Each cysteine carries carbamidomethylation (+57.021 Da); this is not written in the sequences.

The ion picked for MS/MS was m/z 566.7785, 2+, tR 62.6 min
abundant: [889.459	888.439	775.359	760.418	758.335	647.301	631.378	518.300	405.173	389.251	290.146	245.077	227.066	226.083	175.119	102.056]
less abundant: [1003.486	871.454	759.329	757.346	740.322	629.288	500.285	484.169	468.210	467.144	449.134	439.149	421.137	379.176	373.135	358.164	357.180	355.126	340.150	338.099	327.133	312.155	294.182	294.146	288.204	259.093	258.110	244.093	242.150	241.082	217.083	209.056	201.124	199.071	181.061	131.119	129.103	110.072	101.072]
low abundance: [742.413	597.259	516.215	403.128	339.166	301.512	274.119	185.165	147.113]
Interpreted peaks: a1 = 102.056, y1 = 175.119, b2-H2O = 226.083, b2-NH3 = 227.066, b2 = 244.093, y2 = 288.204, b3-H2O = 355.126, b3 = 373.135, y3 = 389.251, b4-H2O = 484.169, y4-H2O = 500.285, y4 = 518.300, b5-H2O = 597.259, y5 = 631.378, y6-H2O = 742.413, y6 = 760.418, y7-H2O = 871.454, y7 = 889.459
Match: ENEEIETLR
Posterior probability: 99%
Mods: none | Molecular formula: C46H77N13O20 | Error: +1.5 ppm | Matched intensity: 39% | Backbone bonds with an ion: 7 of 8 | Protein's organism: Gallus gallus | Order not fixed by the main ion series: E1-N2

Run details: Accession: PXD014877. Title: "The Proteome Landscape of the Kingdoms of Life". Automated in-StageTip (PreOmics iST) lysis, reduction and alkylation at 95 °C, trypsin/LysC digestion; eukaryotic peptides fractionated into 8 high-pH reversed-phase fractions; nanoLC on uPAC micropillar columns, label-free DDA on Q Exactive HF-X. Experimental condition: organism: Gallus gallus; fraction: high-pH fraction 7. Proteolysis was carried out with trypsin. Fragmented using HCD.